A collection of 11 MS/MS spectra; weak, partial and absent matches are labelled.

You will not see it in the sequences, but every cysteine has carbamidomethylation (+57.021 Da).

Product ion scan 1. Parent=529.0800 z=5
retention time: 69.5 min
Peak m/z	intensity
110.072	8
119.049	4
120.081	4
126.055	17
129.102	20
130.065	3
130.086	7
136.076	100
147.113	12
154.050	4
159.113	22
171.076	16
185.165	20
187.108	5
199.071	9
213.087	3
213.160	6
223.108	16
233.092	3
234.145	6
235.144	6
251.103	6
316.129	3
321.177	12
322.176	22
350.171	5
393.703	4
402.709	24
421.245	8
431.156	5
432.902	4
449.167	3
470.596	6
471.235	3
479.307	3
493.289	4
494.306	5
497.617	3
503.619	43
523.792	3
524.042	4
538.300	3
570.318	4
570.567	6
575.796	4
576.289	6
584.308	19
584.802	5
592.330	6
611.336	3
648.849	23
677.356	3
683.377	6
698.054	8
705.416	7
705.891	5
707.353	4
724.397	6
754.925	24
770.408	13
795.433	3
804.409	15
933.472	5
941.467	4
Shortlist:
#1 ESYSIYVYKVLKQVHPDTGISSK - high
Modified residues: none | Chemical formula: C121H189N29O37
Ions assigned:
110.072  immonium H
129.102  y(1)-H2O
130.086  y(1)-NH3
136.076  immonium Y
147.113  y(1)
185.165  int. VL-CO
199.071  b(2)-H2O
213.087  int. PD
213.160  int. VL
223.108  int. SY-CO
233.092  int. SY-H2O
234.145  y(2)
251.103  int. SY
321.177  y(3)
393.703  y(8)-H2O²⁺
402.709  y(8)²⁺
432.902  y(12)³⁺
449.167  b(4)-H2O
470.596  y(13)³⁺
471.235  y(9)²⁺
493.289  int. KQVH
503.619  y(14)³⁺
575.796  y(11)-H2O²⁺
576.289  y(11)-NH3²⁺
584.802  y(11)²⁺
592.330  y(6)
648.849  y(12)²⁺
707.353  y(7)
754.925  y(14)²⁺
804.409  y(8)
941.467  y(9)

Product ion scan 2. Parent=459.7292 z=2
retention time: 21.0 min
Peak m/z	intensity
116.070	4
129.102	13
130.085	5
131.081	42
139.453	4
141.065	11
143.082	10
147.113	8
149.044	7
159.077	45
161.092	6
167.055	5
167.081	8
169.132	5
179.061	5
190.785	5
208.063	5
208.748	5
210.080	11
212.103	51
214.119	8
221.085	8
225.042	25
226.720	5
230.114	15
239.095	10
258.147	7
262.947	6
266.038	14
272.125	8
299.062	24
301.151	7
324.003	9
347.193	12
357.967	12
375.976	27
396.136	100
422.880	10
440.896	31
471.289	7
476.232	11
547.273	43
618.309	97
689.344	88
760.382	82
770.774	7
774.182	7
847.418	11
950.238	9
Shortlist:
#1 ASAAAAEAEK - very high
Modified residues: none | Chemical formula: C37H63N11O16 | Organism: Homo sapiens
Ions assigned:
129.102  y(1)-H2O
130.085  y(1)-NH3
131.081  a(2)
141.065  b(2)-H2O
143.082  int. AA
147.113  y(1)
159.077  b(2)
212.103  b(3)-H2O
214.119  int. AAA
230.114  b(3)
258.147  y(2)-H2O
272.125  int. AAE
301.151  b(4)
347.193  y(3)
476.232  y(4)
547.273  y(5)
618.309  y(6)
689.344  y(7)
760.382  y(8)
847.418  y(9)

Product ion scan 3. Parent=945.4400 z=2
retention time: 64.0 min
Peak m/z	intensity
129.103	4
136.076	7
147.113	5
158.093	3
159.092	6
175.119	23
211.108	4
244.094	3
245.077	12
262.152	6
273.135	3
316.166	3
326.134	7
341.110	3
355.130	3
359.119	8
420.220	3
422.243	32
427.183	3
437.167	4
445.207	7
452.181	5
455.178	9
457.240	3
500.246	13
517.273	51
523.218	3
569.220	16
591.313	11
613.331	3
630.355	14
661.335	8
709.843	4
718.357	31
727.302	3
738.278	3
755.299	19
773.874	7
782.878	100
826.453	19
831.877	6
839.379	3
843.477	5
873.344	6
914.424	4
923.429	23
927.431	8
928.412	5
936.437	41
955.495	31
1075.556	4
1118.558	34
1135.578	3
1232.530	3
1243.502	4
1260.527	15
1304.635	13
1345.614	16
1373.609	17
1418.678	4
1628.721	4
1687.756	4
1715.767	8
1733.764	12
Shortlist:
#1 (pyro)-QVDENWYEGRIPGTSR - very high
Modified residues: cyclisation to pyroglutamate on the N-terminus | Chemical formula: C82H120N24O28 | Organism: Homo sapiens
Ions assigned:
136.076  immonium Y
158.093  y(1)-NH3
159.092  immonium W
175.119  y(1)
211.108  b(2)
244.094  int. EN
245.077  int. DE
262.152  y(2)
326.134  b(3)
341.110  int. DEN-H2O
359.119  int. DEN
420.220  y(4)
422.243  y(8)²⁺
427.183  a(4)
437.167  b(4)-H2O
455.178  b(4)
500.246  y(5)-NH3
517.273  y(5)
569.220  b(5)
613.331  y(6)-NH3
630.355  y(6)
661.335  y(11)²⁺
709.843  y(12)-NH3²⁺
718.357  y(12)²⁺
727.302  a(6)
738.278  b(6)-NH3
755.299  b(6)
773.874  y(13)-H2O²⁺
782.878  y(13)²⁺
826.453  y(8)-NH3
831.877  y(14)-NH3²⁺
843.477  y(8)
936.437  p-H2O²⁺
955.495  y(9)-NH3
1118.558  y(10)-NH3
1135.578  y(10)
1232.530  a(10)
1243.502  b(10)-NH3
1260.527  b(10)
1304.635  y(11)-NH3
1345.614  a(11)
1373.609  b(11)
1418.678  y(12)-NH3
1628.721  b(14)
1715.767  b(15)

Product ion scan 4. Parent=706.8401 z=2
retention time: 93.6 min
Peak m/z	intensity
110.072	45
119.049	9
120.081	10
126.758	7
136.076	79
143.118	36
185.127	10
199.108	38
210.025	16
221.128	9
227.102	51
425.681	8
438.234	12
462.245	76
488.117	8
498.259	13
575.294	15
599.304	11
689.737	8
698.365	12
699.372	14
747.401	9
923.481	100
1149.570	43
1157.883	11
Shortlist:
#1 (carb)-GYPEPQVTWHR - very high
Modified residues: carbamylation on the N-terminus | Chemical formula: C64H89N19O18 | Organism: Homo sapiens
Ions assigned:
110.072  immonium H
136.076  immonium Y
199.108  int. PE-CO
227.102  int. PE
462.245  y(7)²⁺
498.259  y(3)
575.294  y(9)²⁺
599.304  y(4)
698.365  y(5)
923.481  y(7)
1149.570  y(9)

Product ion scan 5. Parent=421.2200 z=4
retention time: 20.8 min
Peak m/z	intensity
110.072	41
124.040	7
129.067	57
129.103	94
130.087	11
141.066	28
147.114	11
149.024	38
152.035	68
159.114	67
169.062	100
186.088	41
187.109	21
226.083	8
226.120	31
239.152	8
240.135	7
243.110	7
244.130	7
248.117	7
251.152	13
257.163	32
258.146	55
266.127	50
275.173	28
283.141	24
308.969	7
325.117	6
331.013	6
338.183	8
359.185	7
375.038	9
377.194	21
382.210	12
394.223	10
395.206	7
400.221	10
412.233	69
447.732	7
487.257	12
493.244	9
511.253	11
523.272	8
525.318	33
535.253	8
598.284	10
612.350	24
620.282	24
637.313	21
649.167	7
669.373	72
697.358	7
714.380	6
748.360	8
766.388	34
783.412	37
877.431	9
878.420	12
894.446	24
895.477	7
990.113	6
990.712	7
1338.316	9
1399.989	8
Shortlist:
#1 GQGN(deam)KVSVQNGSIHQK - moderate
#2 GQGNKVSVQ(deam)NGSIHQK - very low
#3 GQGNKVSVQNGSIHQK as its M+1 isotope - very low
Organism: Homo sapiens
Ions assigned (first sequence):
110.072  immonium H
129.103  y(1)-H2O
130.087  y(1)-NH3
147.114  y(1)
159.114  int. VS-CO
169.062  b(2)-NH3
186.088  b(2)
187.109  int. VS
226.083  b(3)-NH3
243.110  b(3)
244.130  int. N(deam)K
251.152  int. IH
257.163  y(2)-H2O
258.146  y(2)-NH3
266.127  int. HQ
275.173  y(2)
338.183  int. SIH
394.223  y(3)-H2O
395.206  y(3)-NH3
400.221  int. GN(deam)KV
412.233  y(3)
447.732  y(8)-NH3²⁺
525.318  y(4)
612.350  y(5)
669.373  y(6)
766.388  y(7)-NH3
783.412  y(7)
894.446  y(8)-NH3

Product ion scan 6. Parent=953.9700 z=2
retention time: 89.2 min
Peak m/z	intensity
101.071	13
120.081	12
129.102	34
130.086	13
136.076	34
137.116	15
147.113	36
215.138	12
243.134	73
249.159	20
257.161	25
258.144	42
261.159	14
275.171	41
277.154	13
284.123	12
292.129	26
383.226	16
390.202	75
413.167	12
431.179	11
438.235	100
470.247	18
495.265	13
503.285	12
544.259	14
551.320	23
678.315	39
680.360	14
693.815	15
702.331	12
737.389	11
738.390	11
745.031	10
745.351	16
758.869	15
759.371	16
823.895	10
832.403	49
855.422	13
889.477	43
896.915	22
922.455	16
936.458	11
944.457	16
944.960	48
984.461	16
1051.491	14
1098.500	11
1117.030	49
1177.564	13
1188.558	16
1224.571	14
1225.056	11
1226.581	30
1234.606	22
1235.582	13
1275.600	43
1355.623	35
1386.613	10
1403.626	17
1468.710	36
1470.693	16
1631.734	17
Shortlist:
#1 IEFLQSHENQEIYQK as its M+1 isotope - high
Modified residues: none | Chemical formula: C85H128N22O28
Ions assigned:
101.071  immonium Q
120.081  immonium F
129.102  y(1)-H2O
130.086  y(1)-NH3
136.076  immonium Y
147.113  y(1)
215.138  a(2)
243.134  b(2)
249.159  int. IY-CO
257.161  y(2)-H2O
258.144  y(2)-NH3
261.159  int. FL
275.171  y(2)
277.154  int. IY
292.129  int. YQ
390.202  b(3)
438.235  y(3)
503.285  b(4)
551.320  y(4)
678.315  b(11)²⁺
680.360  y(5)
693.815  y(11)-NH3²⁺
702.331  y(11)²⁺
758.869  y(12)²⁺
759.371  y(12)²⁺ M+1
823.895  y(13)-NH3²⁺
832.403  y(13)²⁺
855.422  b(7)
896.915  y(14)²⁺
922.455  y(7)
944.457  p-H2O²⁺
944.960  p-NH3²⁺
984.461  b(8)
1051.491  y(8)
1098.500  b(9)
1188.558  y(9)
1226.581  b(10)
1275.600  y(10)
1355.623  b(11)
1386.613  y(11)-NH3
1468.710  b(12)

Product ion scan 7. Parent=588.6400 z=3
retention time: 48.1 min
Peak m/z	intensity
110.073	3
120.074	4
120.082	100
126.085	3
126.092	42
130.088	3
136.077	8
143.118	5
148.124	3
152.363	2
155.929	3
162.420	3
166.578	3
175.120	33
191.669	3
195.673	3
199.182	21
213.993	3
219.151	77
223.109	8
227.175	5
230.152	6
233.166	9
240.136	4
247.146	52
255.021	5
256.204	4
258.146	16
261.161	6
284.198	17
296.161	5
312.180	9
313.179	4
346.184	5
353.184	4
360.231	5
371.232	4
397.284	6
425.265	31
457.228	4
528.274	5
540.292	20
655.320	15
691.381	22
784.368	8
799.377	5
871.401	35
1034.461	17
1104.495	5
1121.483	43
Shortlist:
#1 (ac)-VFIIKSYSEDDIHR - moderate
#2 VFIIK(ac)SYSEDDIHR - very low
Same sequence; the site is what is uncertain.
Ions assigned (first sequence):
110.073  immonium H
120.082  immonium F
136.077  immonium Y
175.120  y(1)
199.182  int. II-CO
227.175  int. II
261.161  a(2)
312.180  y(2)
425.265  y(3)
540.292  y(4)
655.320  y(5)
784.368  y(6)
871.401  y(7)
1034.461  y(8)
1121.483  y(9)

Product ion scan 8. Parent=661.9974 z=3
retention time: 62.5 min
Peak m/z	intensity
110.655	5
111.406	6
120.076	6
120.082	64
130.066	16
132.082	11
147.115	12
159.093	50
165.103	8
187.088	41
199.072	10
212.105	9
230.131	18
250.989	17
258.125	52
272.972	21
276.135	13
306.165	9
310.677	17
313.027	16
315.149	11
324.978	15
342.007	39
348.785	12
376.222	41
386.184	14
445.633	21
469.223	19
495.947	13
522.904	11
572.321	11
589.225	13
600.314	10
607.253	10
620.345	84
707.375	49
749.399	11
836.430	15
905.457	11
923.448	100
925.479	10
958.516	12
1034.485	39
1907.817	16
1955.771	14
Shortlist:
#1 AWQTLWFQSESPFTQK - very high
Modified residues: none | Chemical formula: C94H130N22O26 | Organism: Homo sapiens
Ions assigned:
120.082  immonium F
147.115  y(1)
159.093  immonium W
230.131  a(2)
258.125  b(2)
276.135  int. FQ
310.677  y(5)²⁺
315.149  int. WQ
376.222  y(3)
386.184  b(3)
469.223  b(4)-H2O
572.321  a(5)
600.314  b(5)
620.345  y(5)
707.375  y(6)
836.430  y(7)
905.457  y(8)-H2O
923.448  y(8)
1034.485  y(9)-NH3

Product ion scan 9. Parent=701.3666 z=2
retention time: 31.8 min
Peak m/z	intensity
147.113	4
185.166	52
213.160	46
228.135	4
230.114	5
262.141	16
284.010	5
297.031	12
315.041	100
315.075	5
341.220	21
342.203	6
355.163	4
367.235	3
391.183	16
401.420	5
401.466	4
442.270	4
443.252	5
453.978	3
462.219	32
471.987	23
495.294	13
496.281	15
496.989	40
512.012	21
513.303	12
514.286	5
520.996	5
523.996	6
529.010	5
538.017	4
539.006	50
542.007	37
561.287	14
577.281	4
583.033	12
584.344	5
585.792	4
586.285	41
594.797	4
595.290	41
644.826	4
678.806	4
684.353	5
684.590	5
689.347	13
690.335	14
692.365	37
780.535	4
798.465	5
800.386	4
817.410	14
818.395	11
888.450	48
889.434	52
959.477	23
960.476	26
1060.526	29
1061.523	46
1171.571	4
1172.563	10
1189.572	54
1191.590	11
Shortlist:
#1 LVQTAAQ(deam)QVAEDK - low
#2 LVQTAAQQ(deam)VAEDK - very low
#3 LVQ(deam)TAAQQVAEDK - very low
Same sequence; the site is what is uncertain.
Organism: Homo sapiens
Ions assigned (first sequence):
147.113  y(1)
185.166  a(2)
213.160  b(2)
228.135  int. VQ
230.114  int. QT
262.141  y(2)
341.220  b(3)
391.183  y(3)
442.270  b(4)
462.219  y(4)
495.294  b(5)-H2O
496.281  b(5)-NH3
513.303  b(5)
561.287  y(5)
584.344  b(6)
586.285  y(11)-H2O²⁺
595.290  y(11)²⁺
644.826  y(12)²⁺
689.347  y(6)
692.365  p-H2O²⁺
800.386  y(7)-H2O
818.395  y(7)
889.434  y(8)
960.476  y(9)
1061.523  y(10)
1171.571  y(11)-H2O
1172.563  y(11)-NH3
1189.572  y(11)

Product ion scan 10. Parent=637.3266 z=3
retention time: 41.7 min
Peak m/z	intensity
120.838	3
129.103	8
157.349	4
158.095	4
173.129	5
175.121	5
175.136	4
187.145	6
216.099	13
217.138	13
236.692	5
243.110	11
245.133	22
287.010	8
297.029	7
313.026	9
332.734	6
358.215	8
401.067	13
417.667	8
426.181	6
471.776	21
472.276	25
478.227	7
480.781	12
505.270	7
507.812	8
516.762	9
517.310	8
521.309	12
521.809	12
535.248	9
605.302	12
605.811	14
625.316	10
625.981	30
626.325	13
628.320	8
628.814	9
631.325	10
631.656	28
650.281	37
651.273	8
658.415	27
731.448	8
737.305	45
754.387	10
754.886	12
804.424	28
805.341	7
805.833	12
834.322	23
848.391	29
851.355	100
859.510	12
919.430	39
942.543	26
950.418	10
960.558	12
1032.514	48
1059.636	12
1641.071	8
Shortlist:
#1 KQLFTLQTVNSN(deam)GTSDR - very high
Modified residues: deamidation on N12 | Chemical formula: C80H132N24O30 | Organism: Homo sapiens
Ions assigned:
158.095  y(1)-NH3
175.121  y(1)
417.667  y(8)-NH3²⁺
426.181  y(8)²⁺
471.776  b(8)-H2O²⁺
472.276  b(8)-NH3²⁺
478.227  y(4)
480.781  b(8)²⁺
517.310  b(4)
521.309  b(9)-H2O²⁺
521.809  b(9)-NH3²⁺
535.248  y(5)
631.325  p-H2O³⁺
631.656  p-NH3³⁺
650.281  y(6)
731.448  b(6)
737.305  y(7)
834.322  y(8)-NH3
851.355  y(8)
859.510  b(7)
942.543  b(8)-H2O
950.418  y(9)
960.558  b(8)
1059.636  b(9)

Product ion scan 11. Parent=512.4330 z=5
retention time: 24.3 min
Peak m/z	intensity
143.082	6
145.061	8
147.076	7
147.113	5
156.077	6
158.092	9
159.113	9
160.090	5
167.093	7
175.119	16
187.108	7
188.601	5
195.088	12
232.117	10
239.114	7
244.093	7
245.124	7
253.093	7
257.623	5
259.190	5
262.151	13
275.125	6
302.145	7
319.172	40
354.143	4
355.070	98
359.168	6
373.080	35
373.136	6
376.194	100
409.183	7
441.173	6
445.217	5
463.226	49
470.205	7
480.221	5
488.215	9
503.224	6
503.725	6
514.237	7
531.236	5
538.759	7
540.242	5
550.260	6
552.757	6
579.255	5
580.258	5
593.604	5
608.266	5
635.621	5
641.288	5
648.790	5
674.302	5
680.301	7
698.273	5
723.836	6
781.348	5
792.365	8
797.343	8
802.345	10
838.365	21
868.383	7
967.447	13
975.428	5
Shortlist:
#1 VSTHDQELGHLNN(deam)HHGGSSSSGGSR - low
#2 VSTHDQELGHLN(deam)NHHGGSSSSGGSR - low
Same sequence; the site is what is uncertain.
Organism: Homo sapiens
Ions assigned (first sequence):
145.061  int. GS
158.092  y(1)-NH3
159.113  a(2)
160.090  y(3)²⁺
167.093  int. GH-CO
175.119  y(1)
187.108  b(2)
188.601  y(4)²⁺
195.088  int. GH
232.117  y(5)²⁺
239.114  int. TH
244.093  int. DQ
245.124  y(2)-NH3
253.093  int. HD
262.151  y(2)
275.125  int. HH
302.145  y(3)-NH3
319.172  y(3)
354.143  int. THD
359.168  y(4)-NH3
373.136  int. DQE
376.194  y(4)
441.173  int. STHD
445.217  y(5)-H2O
463.226  y(5)
480.221  int. HLNN(deam)
488.215  y(11)²⁺
531.236  y(16)³⁺
540.242  b(5)
550.260  y(6)
552.757  b(10)²⁺
641.288  b(18)³⁺
723.836  b(13)²⁺
781.348  y(9)
792.365  b(14)²⁺
797.343  b(7)
838.365  y(10)
967.447  b(9)
975.428  y(11)

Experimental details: The sample analysed here came from Homo sapiens. For digestion, trypsin was used. Fragmentation type: HCD.